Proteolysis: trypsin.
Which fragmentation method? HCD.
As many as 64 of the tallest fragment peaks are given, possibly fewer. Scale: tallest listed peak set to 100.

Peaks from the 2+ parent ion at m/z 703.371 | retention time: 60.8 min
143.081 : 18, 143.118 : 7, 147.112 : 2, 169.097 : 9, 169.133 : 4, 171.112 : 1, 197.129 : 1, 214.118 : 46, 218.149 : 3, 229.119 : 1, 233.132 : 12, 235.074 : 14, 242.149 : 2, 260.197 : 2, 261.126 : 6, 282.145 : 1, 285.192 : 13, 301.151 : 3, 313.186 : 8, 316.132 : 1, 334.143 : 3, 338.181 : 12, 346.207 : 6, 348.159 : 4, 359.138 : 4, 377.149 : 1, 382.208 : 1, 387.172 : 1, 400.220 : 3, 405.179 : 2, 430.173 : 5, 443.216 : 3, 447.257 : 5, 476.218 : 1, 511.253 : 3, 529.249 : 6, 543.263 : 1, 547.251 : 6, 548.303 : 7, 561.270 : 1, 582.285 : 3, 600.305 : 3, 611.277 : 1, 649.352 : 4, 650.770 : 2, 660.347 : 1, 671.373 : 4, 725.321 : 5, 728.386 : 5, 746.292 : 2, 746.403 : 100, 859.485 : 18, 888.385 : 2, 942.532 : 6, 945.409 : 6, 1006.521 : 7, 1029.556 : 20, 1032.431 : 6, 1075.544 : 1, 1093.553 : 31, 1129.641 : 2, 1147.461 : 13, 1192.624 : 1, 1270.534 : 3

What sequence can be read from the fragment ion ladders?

The precursor appears at m/z 703.371 with charge 2+; its neutral mass is 1404.727 Da.

y series, C-terminal residue first, counted from water plus a proton (19.018):
y1 147.112: +128.094 = K
y2 218.149: +71.037 = A
y 346.207: +128.058 = a gap that may be Q, or A + G (this step gives no order)
y 447.257: +101.050 = T
y 548.303: +101.046 = T
y 649.352: +101.049 = T
y 746.403: +97.051 = P
y 859.485: +113.082 = L/I
y 1006.521: +147.036 = M(+15.99)
y 1093.553: +87.032 = S
y 1192.624: +99.071 = V
Delta (MH+ - last y): 213.11 = a gap that may be G + R, or N + V (this step gives no order)

b ladder as read from the N-terminus, with a proton (1.007) as the base:
b2 143.081: +142.074 = tentatively A + A
b3 214.118: +71.037 = A
b4 313.186: +99.068 = V
b5 400.220: +87.034 = S
b6 547.251: +147.031 = M(+15.99)

These singly charged ions give only part of the sequence: {142.074}AVSM(+15.99)LPTTT{128.058}AK. Leu and Ile weigh the same, so both are written L.

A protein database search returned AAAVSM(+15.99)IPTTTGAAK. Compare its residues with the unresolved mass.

The gap of 142.074 is AA, calculated 142.074.
The gap of 128.058 is GA, calculated 128.059.
Whole peptide: calculated 1404.728 Da, measured 1404.727.

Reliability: near certain
Peak labels:
147.112  y1
218.149  y2
346.207  y4
447.257  y5
548.303  y6
649.352  y7
746.403  y8
859.485  y9
1006.521  y10
1093.553  y11
1192.624  y12
143.081  b2
214.118  b3
313.186  b4
400.220  b5
547.251  b6
728.386  y8-H2O
1029.556  y11-CH4SO
1075.544  y11-H2O
382.208  b5-H2O
529.249  b6-H2O
285.192  a4
671.373  precursor-CH4SO 2+
143.118  int AV-CO
171.112  int AV
235.074  int SM(+15.99)
242.149  int AAV
301.151  int TGAA
316.132  int VSM(+15.99)-H2O
334.143  int VSM(+15.99)
348.159  int SM(+15.99)I
405.179  int AVSM(+15.99)
Likely interfering peptide: M(+15.99)LDSGYNSADYR, 2+, precursor 704.30. Ions: b2 261.126, y2 338.181, y5 611.277, y6 725.321, y7 888.385, y8 945.409, y9 1032.431, y10 1147.461